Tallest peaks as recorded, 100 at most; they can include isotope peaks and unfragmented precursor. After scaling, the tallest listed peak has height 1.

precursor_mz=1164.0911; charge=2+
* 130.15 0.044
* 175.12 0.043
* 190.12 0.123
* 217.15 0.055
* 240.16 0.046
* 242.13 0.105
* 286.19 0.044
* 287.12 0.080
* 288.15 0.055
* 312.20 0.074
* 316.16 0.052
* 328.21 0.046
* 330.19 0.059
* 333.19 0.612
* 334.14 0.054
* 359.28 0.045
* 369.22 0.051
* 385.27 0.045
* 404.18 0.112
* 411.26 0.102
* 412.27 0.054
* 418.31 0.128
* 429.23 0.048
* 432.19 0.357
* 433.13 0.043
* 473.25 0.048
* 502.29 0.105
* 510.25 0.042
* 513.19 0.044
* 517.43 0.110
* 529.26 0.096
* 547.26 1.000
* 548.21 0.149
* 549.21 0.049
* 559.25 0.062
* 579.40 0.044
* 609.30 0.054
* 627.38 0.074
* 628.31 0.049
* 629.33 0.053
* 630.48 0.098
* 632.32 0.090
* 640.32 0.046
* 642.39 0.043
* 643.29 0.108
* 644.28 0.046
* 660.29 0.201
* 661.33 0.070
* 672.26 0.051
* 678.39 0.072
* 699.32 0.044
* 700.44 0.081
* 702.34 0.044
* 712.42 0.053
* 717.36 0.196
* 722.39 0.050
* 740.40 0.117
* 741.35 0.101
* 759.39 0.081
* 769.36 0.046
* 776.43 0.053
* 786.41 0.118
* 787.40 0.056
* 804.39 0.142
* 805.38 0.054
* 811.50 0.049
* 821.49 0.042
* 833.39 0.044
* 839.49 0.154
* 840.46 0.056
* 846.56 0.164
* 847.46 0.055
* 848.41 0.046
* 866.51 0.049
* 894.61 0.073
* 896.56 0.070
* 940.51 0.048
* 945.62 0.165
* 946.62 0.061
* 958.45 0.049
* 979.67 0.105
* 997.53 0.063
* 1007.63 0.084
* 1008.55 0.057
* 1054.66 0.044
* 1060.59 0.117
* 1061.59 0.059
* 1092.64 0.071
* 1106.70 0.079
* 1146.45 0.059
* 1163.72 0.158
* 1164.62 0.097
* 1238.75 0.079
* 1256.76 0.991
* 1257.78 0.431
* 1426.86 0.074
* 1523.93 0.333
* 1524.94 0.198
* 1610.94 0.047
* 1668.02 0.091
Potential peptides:
- [Carbamidomethyl]-C[Carbamidomethyl]DVDLGSPGIPVDVSELVGTLK (0.70)
Precursor neutral mass: 2326.168 Da
What each peak is:
- 130.15: y1-NH3
- 190.12: a1
- 316.16: b2-NH3
- 333.19: b2
- 404.18: a3
- 418.31: y4
- 432.19: b3
- 433.13: b3 13C
- 517.43: y5
- 529.26: b4-H2O
- 547.26: b4
- 548.21: b4 13C
- 630.48: y6
- 632.32: a5
- 642.39: b5-H2O
- 643.29: b5-NH3
- 644.28: b5-NH3 13C
- 660.29: b5
- 661.33: b5 13C
- 699.32: b6-H2O
- 717.36: b6
- 759.39: y7
- 776.43: a7
- 786.41: b7-H2O
- 804.39: b7
- 805.38: b7 13C
- 846.56: y8
- 847.46: y8 13C
- 940.51: b9-H2O
- 945.62: y9
- 946.62: y9 13C
- 958.45: b9
- 1060.59: y10
- 1061.59: y10 13C
- 1238.75: y12-H2O
- 1256.76: y12
- 1257.78: y12 13C
- 1426.86: y14
- 1523.93: y15
- 1524.94: y15 13C
- 1610.94: y16
- 1668.02: y17

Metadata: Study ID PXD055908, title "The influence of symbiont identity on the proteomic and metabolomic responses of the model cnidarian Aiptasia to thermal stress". Organism of origin: Exaiptasia diaphana. Sample conditions: material: host tissue fraction (symbionts removed). enzyme=trypsin. The instrument in this experiment was Orbitrap Fusion Lumos; ions were fragmented by HCD. Expect fragment mass errors of up to 0.5 m/z.